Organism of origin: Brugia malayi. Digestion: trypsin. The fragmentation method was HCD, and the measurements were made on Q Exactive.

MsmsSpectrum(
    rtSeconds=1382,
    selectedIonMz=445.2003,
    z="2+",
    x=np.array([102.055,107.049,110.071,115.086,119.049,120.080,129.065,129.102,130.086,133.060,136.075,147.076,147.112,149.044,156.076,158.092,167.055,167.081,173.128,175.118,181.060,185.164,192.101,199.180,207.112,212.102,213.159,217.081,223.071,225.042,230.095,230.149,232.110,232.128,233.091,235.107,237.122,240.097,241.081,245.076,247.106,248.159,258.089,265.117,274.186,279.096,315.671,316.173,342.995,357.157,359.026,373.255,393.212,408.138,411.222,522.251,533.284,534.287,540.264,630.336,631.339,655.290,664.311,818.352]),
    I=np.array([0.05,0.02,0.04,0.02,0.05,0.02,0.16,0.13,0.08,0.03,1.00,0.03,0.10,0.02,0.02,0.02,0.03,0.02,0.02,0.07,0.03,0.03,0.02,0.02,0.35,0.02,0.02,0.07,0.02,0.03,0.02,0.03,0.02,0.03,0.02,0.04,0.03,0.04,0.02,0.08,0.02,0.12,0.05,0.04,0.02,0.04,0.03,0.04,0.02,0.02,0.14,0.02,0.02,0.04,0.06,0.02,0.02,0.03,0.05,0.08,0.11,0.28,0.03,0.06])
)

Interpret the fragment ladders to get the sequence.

The precursor at m/z 445.2003 with charge 2+ has a neutral mass of 888.386 Da.

y series, reading in from the C-terminus, initial value water plus a proton (19.018):
y1 147.112: +128.094 = K
y2 248.159: +101.047 = T
y3 411.222: +163.063 = Y
y4 540.264: +129.042 = E
y5 655.290: +115.026 = D
y6 818.352: +163.062 = Y
MH+ exceeds the last y ion by 71.04, corresponding to A

The peptide matched here is AYDEYTK; its mass is calculated as 888.387 Da.

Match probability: 99%
Matched peaks: 147.11 -> y1 +K, 248.16 -> y2 +T, 411.22 -> y3 +Y, 540.26 -> y4 +E, 655.29 -> y5 +D, 818.35 -> y6 +Y, 235.11 -> b2 +AY, 129.10 -> y1-H2O, 130.09 -> y1-NH3, 230.15 -> y2-H2O, 393.21 -> y3-H2O, 522.25 -> y4-H2O, 207.11 -> a2, 217.08 -> int. DE-CO, 237.12 -> int. YT-CO, 245.08 -> int. DE, 247.11 -> int. YT-H2O, 265.12 -> int. YT, 279.10 -> int. YD, 408.14 -> int. YDE, 102.06 -> Imm-E, 136.08 -> Imm-Y